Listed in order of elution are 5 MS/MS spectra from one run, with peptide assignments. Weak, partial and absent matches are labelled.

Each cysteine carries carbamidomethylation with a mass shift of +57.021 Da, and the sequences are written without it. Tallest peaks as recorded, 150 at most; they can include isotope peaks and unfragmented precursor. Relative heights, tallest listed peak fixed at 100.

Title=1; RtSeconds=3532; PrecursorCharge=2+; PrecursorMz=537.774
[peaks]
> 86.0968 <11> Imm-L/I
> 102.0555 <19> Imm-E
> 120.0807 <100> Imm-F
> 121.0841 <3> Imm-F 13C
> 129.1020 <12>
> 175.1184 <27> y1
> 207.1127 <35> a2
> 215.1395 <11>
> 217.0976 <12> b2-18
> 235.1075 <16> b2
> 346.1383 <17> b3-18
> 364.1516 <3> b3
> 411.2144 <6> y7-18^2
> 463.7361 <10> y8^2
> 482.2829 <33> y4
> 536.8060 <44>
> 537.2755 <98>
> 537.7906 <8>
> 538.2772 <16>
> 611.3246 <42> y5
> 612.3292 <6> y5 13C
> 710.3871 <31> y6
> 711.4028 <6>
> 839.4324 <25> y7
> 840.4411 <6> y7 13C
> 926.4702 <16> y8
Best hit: FSEVEGHIR picked at isotope +1 [99%]
Calculated mass: 1072.5302 Da

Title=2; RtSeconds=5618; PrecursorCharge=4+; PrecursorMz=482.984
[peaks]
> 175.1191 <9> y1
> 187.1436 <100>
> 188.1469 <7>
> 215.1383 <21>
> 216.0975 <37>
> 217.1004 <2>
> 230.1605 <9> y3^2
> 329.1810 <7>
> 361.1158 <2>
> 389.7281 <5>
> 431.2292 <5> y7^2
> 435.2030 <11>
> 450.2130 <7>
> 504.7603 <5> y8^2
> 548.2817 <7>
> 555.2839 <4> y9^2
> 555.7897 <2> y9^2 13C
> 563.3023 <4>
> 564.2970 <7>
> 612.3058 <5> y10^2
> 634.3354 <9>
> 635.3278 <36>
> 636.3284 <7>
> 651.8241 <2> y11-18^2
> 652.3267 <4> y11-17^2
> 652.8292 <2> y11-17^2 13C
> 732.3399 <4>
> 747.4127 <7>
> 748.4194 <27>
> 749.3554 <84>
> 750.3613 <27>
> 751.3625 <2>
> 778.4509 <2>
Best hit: VCEAFPNTFEASDKRR picked at isotope +2 [90%]
Calculated mass: 1925.9054 Da

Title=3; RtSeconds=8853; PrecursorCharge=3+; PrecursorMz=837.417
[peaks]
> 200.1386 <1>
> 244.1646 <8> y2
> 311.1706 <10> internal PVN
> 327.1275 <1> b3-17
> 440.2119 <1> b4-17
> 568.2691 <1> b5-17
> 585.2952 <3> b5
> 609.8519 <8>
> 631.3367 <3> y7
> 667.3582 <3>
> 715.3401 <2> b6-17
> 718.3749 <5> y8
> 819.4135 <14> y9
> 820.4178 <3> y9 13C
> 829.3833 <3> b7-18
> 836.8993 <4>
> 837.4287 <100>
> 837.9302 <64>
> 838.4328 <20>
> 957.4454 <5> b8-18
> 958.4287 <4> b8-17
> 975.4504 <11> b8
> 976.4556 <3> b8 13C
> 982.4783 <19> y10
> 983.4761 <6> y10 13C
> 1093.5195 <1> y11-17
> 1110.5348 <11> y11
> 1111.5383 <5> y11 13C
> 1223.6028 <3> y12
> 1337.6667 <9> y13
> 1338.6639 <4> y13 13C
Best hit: QQSLQFDQPVNIQYTSGTTGAPK picked at isotope +2 [90%]
Calculated mass: 2507.2292 Da

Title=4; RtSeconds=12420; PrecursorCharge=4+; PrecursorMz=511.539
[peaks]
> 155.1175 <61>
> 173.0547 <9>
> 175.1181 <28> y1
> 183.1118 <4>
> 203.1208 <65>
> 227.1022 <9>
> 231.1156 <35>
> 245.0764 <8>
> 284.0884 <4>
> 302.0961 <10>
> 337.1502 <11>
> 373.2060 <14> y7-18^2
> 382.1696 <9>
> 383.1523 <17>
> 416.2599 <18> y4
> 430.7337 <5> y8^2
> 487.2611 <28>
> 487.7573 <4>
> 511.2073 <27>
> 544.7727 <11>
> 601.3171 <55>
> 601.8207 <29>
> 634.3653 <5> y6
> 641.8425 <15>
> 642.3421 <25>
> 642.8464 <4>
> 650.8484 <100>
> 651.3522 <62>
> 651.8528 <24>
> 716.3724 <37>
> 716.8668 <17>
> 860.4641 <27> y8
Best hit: LAKGETLDQLLPEAFAVAR picked at isotope +1 [40%] / LAKGETLDQILPEAFAVAR picked at isotope +1 [15%]

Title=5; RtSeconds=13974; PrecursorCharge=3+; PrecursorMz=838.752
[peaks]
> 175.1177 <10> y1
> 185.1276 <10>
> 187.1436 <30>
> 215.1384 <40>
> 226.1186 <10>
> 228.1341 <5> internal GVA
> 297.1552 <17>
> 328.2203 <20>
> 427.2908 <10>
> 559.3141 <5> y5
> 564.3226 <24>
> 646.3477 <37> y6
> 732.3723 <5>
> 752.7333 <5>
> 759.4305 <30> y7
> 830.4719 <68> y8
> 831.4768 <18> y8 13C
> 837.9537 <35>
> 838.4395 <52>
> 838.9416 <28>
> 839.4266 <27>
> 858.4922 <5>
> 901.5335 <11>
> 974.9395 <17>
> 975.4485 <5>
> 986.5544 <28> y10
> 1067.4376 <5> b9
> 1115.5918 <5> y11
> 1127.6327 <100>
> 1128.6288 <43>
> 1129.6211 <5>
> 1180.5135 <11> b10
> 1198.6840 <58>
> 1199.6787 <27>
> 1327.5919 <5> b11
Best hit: NAFNYRDGELFAEGVALSAIAER picked at isotope +1 [90%]
Calculated mass: 2512.2347 Da

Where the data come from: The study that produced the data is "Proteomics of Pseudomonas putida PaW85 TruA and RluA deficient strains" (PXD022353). The sample was sourced from Pseudomonas putida KT2440. Sample conditions: strain: PaW85 (KT2440 isogenic); material: whole cells; genotype: truA deletion; medium: M9 glucose + casamino acids; time: mid-log phase. enzyme=trypsin. The mass spectrometer was LTQ Orbitrap XL.